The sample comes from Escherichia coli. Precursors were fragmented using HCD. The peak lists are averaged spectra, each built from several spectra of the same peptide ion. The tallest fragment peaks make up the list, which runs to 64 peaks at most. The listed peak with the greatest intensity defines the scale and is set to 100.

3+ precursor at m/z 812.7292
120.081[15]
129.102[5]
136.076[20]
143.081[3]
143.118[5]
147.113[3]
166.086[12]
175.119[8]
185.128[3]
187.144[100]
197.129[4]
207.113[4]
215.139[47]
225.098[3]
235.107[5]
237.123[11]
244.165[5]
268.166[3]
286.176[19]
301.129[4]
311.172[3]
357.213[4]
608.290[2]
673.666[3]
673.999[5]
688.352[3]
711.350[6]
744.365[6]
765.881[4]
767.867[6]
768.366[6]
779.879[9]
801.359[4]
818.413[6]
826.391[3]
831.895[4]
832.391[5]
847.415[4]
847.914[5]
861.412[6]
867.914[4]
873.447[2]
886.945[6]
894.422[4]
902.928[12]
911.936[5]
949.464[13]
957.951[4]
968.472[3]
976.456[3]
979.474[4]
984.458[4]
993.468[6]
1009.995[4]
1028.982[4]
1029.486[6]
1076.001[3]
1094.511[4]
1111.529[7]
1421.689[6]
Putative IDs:
- TLAAQFNRPGHDIVDHYTYAF: 99%
Mods: none | Elemental formula: C112H158N30O32 | Calculated mass: 2435.1658 Da | Cleavages seen: 11 of 20 | Species: Escherichia coli | Order not fixed by the main ion series: T1-L2, N7-R8, P9-D15, T18-Y19
What each peak is: 120.08 is Imm-F, 136.08 is Imm-Y, 143.08 is internal AA, 166.09 is y1, 185.13 is internal LA, 187.14 is a2, 197.13 is b2-H2O, 207.11 is internal YA-CO, 215.14 is b2, 235.11 is internal YA, 237.12 is y2, 268.17 is b3-H2O, 286.18 is b3, 301.13 is internal HY, 357.21 is b4, 767.87 is y13++, 768.37 is y13++ 13C, 801.36 is y6, 818.41 is b15++, 886.95 is b16++, 894.42 is y15-NH3++, 902.93 is y15++, 968.47 is b17++, 976.46 is y16++, 1010.00 is b18-H2O++, 1076.00 is y18++, 1111.53 is y19++